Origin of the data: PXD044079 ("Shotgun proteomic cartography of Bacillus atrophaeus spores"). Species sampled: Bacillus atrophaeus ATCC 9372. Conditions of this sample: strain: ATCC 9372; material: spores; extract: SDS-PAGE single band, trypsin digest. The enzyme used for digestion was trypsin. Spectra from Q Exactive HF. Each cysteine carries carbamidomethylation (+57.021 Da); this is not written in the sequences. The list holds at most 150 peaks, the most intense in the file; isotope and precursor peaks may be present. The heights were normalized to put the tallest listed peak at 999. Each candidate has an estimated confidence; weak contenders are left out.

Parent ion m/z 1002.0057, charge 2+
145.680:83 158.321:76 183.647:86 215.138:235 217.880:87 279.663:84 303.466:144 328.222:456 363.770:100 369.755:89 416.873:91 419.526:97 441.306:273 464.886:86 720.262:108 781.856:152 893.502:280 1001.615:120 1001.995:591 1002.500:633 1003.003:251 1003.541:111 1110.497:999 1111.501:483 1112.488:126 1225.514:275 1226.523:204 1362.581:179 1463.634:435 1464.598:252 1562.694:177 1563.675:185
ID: TIIIVTHDPYVSNQCSR
Chance of being right: 0.90
Modifications: only the fixed ones
Formula: C86H139N25O28S
Cleavages seen: 7 of 16
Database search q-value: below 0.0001
Peak annotations:
y9	1110.497
y10	1225.514
y11	1362.581
y12	1463.634
y13	1562.694
y13²⁺	781.856
b2	215.138
b3	328.222
b4	441.306
b8	893.502
precursor²⁺	1001.995
precursor²⁺ iso1	1002.500
precursor²⁺ iso2	1003.003
y9 iso1	1111.501
y10 iso1	1226.523